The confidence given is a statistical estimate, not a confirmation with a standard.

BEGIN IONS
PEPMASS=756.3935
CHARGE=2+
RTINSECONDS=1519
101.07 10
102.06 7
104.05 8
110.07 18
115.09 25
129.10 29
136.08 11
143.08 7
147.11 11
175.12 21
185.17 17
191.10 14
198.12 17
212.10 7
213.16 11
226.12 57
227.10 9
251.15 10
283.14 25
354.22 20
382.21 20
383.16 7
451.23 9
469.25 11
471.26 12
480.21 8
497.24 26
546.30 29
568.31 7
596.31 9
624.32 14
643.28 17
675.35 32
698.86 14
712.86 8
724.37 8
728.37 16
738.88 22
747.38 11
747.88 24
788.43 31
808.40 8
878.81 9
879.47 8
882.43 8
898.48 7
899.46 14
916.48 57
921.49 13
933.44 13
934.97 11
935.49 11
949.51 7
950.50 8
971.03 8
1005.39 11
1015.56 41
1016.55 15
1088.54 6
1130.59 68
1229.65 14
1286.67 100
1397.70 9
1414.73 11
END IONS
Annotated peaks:
175.12,y1
546.30,y5
675.35,y6
788.43,y7
916.48,y8
1015.56,y9
1130.59,y10
1229.65,y11
1286.67,y12
1414.73,y13
226.12,b2
283.14,b3
382.21,b4
497.24,b5
596.31,b6
724.37,b7
471.26,y4-H2O
898.48,y8-H2O
899.46,y8-NH3
1397.70,y13-NH3
698.86,y13-H2O 2+
480.21,b5-NH3
198.12,a2
354.22,a4
568.31,a6
747.88,p-NH3 2+
101.07,imm. Q
102.06,imm. E
Candidates, best first:
1) PQGVDVQIEGNTVR (confidence 99%)
PTMs: none
Error: -1.0 ppm
Share of listed intensity explained: 62%
Neutral mass: 1510.772 Da
Residues the ladder does not order: G10-V13

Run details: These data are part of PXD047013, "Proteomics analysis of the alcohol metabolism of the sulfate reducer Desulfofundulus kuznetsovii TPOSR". Sample organism: Desulfofundulus sp. TPOSR. The proteins underwent trypsin digestion. The spectra come from Orbitrap Exploris 480, and fragmentation was by HCD.